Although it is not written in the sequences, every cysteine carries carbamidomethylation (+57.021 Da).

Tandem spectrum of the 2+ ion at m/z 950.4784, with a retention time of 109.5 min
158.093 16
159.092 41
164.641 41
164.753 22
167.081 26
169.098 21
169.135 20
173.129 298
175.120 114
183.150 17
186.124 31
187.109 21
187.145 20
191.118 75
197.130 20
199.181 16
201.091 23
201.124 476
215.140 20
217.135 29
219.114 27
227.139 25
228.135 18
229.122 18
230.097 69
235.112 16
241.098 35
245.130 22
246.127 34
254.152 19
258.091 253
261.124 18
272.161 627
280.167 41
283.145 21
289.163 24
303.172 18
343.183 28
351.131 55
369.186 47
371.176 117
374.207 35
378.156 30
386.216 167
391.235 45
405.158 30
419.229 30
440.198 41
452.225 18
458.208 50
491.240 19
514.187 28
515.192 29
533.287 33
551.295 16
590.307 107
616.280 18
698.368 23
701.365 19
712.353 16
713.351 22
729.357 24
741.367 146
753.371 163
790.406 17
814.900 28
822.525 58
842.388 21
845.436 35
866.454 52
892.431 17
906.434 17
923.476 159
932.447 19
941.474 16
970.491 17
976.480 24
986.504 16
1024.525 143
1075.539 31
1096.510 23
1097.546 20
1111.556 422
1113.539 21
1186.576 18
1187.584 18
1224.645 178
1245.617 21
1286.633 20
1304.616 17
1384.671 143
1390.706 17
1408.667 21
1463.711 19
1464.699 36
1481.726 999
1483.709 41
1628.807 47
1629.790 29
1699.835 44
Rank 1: SIAFPCISTGIYGFPNR - secure
Elemental formula: C87H130N22O24S
Error: +3.9 ppm
Explained intensity: 78%
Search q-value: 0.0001
Organism: Bombyx mori
Precursor neutral mass: 1898.942 Da
Residues the ladder does not order: S1-I2
What each peak is:
1481.726: y13
272.161: b3
201.124: b2
1111.556: y10
173.129: a2
258.091: PC internal
1224.645: y11
386.216: y3
753.371: y6
923.476: y8
741.367: y13²⁺
1024.525: y9
1384.671: y12
371.176: PCI internal
175.120: y1
590.307: y5
191.118: AF-CO internal
230.097: PC-CO internal
866.454: y7
458.208: PCIS internal
1628.807: y14
369.186: y3-NH3
391.235: a4
1699.835: y15
1464.699: y13-NH3
533.287: y4
405.158: FPC internal
419.229: b4
217.135: FP-CO internal
814.900: y14²⁺
219.114: AF internal
289.163: y2
245.130: FP internal
254.152: b3-H2O
1463.711: y13-H2O
616.280: PCISTG internal
941.474: precursor-H2O²⁺
158.093: y1-NH3

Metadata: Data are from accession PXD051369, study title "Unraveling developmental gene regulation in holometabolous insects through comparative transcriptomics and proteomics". Biological source: Bombyx mori. The sample: material: whole animal; time: pupa, day 3 post-pupation; stage: pupa. The digestion used trypsin. For these measurements the instrument was Orbitrap Exploris 480 and fragmentation was done by HCD.